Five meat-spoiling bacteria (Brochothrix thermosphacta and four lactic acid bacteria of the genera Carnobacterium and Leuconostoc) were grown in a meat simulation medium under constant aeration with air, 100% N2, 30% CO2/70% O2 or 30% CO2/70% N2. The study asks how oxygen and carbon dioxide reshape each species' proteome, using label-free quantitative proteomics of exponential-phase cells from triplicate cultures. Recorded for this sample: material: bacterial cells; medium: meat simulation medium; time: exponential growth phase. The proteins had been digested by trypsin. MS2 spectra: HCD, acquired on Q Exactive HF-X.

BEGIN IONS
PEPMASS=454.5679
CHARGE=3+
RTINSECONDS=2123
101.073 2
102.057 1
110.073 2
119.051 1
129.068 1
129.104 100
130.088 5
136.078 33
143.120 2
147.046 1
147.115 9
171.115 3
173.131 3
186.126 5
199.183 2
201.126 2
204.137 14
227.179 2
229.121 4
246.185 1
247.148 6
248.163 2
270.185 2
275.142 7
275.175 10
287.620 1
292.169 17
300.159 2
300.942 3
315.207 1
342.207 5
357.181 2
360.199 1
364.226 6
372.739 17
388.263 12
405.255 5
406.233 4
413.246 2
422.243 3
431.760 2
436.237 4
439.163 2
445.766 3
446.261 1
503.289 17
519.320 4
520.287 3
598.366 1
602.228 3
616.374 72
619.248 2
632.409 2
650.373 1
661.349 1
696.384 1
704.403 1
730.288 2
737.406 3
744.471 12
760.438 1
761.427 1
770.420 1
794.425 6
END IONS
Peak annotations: 147.115 [y1]; 248.163 [y2]; 406.233 [y4]; 519.320 [y5]; 632.409 [y6]; 439.163 [b4]; 602.228 [b5]; 730.288 [b6]; 129.104 [y1-H2O]; 130.088 [y1-NH3]; 101.073 [Imm-Q]; 102.057 [Imm-E]; 110.073 [Imm-H]; 136.078 [Imm-Y]
Top hit: GHEDYQIIGTTK - 99%
Modifications: none
Elemental formula: C59H92N16O21
Monoisotopic mass: 1360.6623 Da
Backbone bonds with an ion: 7 of 11
Observed mass: 1360.682 Da
Order not shown by the fragments: G1-D4, G9-T10